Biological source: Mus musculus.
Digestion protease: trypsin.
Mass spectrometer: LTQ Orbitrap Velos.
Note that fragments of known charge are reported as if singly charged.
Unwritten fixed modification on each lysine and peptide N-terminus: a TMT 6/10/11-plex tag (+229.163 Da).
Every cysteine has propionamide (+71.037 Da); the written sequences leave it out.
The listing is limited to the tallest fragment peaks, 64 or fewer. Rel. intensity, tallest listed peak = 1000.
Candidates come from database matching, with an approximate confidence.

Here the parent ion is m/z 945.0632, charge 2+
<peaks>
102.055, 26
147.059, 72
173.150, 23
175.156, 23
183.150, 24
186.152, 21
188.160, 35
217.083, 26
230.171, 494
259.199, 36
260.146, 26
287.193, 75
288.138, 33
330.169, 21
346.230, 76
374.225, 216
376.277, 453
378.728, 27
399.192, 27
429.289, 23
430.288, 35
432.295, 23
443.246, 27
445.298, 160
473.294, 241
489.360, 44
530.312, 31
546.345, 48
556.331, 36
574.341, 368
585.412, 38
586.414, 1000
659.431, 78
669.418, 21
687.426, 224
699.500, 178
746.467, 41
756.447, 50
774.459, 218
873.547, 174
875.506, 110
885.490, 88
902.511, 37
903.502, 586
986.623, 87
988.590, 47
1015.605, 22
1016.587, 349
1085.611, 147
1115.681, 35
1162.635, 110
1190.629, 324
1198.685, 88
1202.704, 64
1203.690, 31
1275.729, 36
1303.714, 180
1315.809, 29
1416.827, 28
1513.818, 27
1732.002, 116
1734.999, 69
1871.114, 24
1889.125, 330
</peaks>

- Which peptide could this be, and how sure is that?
  - GSVTLSEICLPLK - almost certain, 99%

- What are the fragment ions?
  586.414  y3
903.502  b7
230.171  cleaved tag
376.277  y1
574.341  b4
1016.587  b8
1889.125  precursor
1190.629  b9
473.294  b3
687.426  b5
774.459  b6
374.225  b2
1303.714  b10
699.500  y4
873.547  y5
445.298  a3
1162.635  a9
875.506  a7
885.490  b7-H2O
986.623  y6
659.431  a5
346.230  a2
287.193  b1
1202.704  y8
756.447  b6-H2O
546.345  a4
988.590  a8
489.360  y2
746.467  a6
259.199  a1
1275.729  a10
556.331  b4-H2O
1115.681  y7
288.138  internal-IC
1416.827  y10
217.083  internal-SE
260.146  internal-IC-CO
102.055  imm E
330.169  internal-LSE
669.418  b5-H2O